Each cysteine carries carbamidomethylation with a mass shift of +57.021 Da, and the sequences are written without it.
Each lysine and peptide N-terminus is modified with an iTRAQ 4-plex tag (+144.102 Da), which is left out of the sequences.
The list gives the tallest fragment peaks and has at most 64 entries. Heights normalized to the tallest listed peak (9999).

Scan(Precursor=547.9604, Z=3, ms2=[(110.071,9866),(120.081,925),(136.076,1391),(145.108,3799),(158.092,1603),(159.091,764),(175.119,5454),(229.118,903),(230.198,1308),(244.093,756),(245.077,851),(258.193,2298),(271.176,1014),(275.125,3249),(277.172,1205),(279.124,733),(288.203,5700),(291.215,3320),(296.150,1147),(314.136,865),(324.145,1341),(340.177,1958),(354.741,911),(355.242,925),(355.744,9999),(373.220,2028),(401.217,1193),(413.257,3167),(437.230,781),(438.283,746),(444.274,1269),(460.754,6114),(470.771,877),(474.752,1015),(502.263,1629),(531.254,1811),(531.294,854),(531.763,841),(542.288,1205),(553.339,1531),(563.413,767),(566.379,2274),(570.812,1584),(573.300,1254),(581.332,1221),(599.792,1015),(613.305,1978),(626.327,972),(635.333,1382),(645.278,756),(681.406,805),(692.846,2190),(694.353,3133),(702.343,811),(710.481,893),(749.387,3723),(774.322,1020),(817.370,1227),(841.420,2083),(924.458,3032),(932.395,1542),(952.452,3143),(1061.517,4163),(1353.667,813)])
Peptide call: LDEAEDDFKK
Estimated confidence: very high, 99%
Other candidates: none
Mods: only the fixed ones
Calculated monoisotopic mass: 1640.8623 Da
Precursor error: -1.8 ppm
Bonds covered: 9 of 9
Protein match: DnaJ homolog subfamily C member 3 (Dnajc3, Q91YW3)
Species: Mus musculus
Precursor neutral mass: 1640.859 Da
Identified fragments: 355.744: y3++, 145.108: tag ion, 291.215: y1+, 413.257: y4++, 258.193: b1+, 692.846: y9++, 373.220: b2+, 502.263: b3+, 570.812: y7++, 932.395: b7+, 635.333: y8++, 230.198: a1+, 573.300: b4+, 817.370: b6+, 542.288: p-NH3+++, 626.327: y8-H2O++, 120.081: imm F, 710.481: y3+, 470.771: y5++, 702.343: b5+, 563.413: y2+

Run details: The sample originates from Mus musculus. Sample details: material: sperm; itraq mix: Cmtm4 knockout and wild type. Protease for the digest: trypsin. Tandem mass spectra were obtained on Q Exactive.